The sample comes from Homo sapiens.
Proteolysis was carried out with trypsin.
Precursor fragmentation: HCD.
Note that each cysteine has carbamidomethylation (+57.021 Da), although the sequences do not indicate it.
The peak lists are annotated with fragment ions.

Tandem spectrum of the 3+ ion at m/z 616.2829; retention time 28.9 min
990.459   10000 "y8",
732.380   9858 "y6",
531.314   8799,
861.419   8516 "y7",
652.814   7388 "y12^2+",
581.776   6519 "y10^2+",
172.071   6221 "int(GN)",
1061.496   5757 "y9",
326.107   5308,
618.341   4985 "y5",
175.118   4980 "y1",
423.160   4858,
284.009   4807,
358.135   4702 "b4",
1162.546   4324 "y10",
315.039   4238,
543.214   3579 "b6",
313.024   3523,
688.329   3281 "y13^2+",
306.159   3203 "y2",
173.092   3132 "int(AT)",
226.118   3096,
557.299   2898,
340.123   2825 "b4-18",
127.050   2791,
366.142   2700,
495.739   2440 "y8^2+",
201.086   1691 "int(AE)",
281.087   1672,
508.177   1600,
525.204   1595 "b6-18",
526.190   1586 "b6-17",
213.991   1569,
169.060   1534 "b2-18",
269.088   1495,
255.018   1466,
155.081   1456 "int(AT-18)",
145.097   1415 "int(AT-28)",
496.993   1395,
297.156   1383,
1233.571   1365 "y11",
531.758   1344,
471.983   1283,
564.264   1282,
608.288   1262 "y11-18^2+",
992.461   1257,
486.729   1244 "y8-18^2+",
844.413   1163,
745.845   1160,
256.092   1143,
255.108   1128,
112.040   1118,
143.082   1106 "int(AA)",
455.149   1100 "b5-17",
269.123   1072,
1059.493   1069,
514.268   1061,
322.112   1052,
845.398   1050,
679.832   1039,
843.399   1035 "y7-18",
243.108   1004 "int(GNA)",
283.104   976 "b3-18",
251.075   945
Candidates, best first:
  (+42.01)-SGNGNAAATAEENSPKMR, 0.99
Modifications: acetylation on the N-terminus; Molecular formula: C72H119N25O30S; Monoisotopic mass: 1845.8275 Da; Precursor mass error: -0.4 ppm; Explained intensity: 61%; Organism: Homo sapiens